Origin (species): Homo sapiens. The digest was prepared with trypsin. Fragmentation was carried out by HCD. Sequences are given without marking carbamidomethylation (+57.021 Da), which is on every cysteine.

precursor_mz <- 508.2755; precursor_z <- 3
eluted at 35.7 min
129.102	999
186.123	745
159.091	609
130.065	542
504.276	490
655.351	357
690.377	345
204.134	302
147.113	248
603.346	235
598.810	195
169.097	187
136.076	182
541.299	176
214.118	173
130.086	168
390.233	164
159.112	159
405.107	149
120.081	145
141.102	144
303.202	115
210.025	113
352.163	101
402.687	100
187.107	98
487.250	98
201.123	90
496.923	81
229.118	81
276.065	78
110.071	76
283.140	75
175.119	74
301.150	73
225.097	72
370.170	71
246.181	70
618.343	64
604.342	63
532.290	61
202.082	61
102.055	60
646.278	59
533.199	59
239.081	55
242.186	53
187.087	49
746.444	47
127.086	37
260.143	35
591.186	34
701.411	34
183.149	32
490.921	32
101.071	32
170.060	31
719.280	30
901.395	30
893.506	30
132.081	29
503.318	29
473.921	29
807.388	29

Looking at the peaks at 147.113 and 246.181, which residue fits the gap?
They sit 99.068 apart, and that matches valine (V) (residue mass 99.068).

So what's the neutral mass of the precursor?
It is 1521.805 Da, since (m/z − 1.00728) × 3 gives that value.

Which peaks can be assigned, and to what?
147.113: y1 +K | 246.181: y2 +V | 503.318: y4 +EK | 618.343: y5 +D | 746.444: y6 +K | 893.506: y7 +F | 541.299: y9++ +ST | 598.810: y10++ +D | 655.351: y11++ +L | 214.118: b2 +NV | 129.102: y1-H2O | 130.086: y1-NH3 | 532.290: y9-H2O++ | 186.123: a2 | 102.055: imm(E) | 120.081: imm(F)

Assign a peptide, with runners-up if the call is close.
NVLDSTFKDEKVK
Confidence: 0.99
Other possibilities: none

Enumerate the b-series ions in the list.
b2.

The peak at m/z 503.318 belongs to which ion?
The peak at m/z 503.318 is y4: the last 4 residues (EKVK), charge 1+.

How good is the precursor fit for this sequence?
From the calculated m/z, 508.2752, an error of +0.5 ppm follows.

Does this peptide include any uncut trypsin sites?
2 found, after K8 and K11.